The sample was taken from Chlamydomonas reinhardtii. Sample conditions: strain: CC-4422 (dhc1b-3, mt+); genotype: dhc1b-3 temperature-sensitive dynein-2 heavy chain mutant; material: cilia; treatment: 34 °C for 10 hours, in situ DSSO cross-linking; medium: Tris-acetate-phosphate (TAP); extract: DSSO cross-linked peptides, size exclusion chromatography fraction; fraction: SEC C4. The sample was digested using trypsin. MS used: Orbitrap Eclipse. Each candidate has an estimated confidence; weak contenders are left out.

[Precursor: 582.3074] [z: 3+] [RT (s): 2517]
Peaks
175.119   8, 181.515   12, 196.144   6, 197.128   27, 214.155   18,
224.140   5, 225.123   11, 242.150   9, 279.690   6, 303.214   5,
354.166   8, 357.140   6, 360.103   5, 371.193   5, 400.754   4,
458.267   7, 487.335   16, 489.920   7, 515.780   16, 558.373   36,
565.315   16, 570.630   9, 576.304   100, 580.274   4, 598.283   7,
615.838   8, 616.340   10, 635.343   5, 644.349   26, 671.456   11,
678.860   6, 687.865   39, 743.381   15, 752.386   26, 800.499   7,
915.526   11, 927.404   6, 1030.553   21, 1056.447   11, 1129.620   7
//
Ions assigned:
* 175.119 = y1
* 303.214 = y2
* 487.335 = y4
* 558.373 = y5
* 279.690 = y5++
* 671.456 = y6
* 800.499 = y7
* 400.754 = y7++
* 915.526 = y8
* 458.267 = y8++
* 1030.553 = y9
* 515.780 = y9++
* 1129.620 = y10
* 565.315 = y10++
* 615.838 = y11++
* 644.349 = y12++
* 687.865 = y13++
* 752.386 = y14++
* 242.150 = b2
* 371.193 = b3
* 635.343 = y12-H2O++
* 678.860 = y13-H2O++
* 743.381 = y14-H2O++
* 224.140 = b2-H2O
* 225.123 = b2-NH3
* 354.166 = b3-NH3
* 598.283 = b6-H2O
* 927.404 = b9-H2O
* 1056.447 = b10-H2O
* 214.155 = a2
* 576.304 = precursor-H2O+++
* 360.103 = int DDE
* 616.340 = y11++ isotope
Possible sequences: {"QLESGTVDDELAALKR": "near certain, 99%"}
Molecular formula: C73H125N21O28 | Matched intensity: 88% | Bonds covered: 13 of 15 | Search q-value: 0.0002 | Protein: Chloroplast vesicle-inducing protein in plastids 1 (CHLRE_13g583550v5, Q66YD0) | Location: 237-252 | Organism: Chlamydomonas reinhardtii